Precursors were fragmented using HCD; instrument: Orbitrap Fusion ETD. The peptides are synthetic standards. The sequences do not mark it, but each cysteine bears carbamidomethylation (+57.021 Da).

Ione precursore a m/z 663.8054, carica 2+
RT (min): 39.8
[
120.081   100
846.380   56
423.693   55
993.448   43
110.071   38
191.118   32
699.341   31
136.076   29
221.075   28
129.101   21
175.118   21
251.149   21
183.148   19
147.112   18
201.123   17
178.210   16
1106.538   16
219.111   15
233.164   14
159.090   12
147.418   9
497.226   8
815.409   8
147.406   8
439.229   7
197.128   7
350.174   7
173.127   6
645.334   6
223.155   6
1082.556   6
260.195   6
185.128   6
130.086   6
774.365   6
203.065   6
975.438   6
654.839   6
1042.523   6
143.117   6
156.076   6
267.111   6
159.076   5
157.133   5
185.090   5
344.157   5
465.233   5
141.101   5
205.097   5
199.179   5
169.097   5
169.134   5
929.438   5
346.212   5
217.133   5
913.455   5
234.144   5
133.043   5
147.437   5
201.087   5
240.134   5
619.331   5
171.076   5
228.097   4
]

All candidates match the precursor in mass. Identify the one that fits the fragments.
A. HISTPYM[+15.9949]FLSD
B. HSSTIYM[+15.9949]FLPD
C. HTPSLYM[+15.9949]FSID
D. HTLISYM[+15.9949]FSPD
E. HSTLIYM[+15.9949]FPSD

The peptide is HISTPYM[+15.9949]FLSD (A). In terms of matched b and y ions, the counts are 10 for A, 0 for B, 6 for C, 1 for D and 3 for E.

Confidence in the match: near certain, 99%
Explained peaks: y2 (221.08), b2 (251.15), b4 (439.23), b6 (699.34), b6^2 (350.17), b7 (846.38), b7^2 (423.69), b8 (993.45), b8^2 (497.23), b9 (1106.54), y2-H2O (203.07), b8-CH4SO (929.44), b8-H2O (975.44), b9-CH4SO (1042.52), a2 (223.16), internal-IS-CO (173.13), internal-IS (201.12), immonium H (110.07), immonium F (120.08), immonium Y (136.08)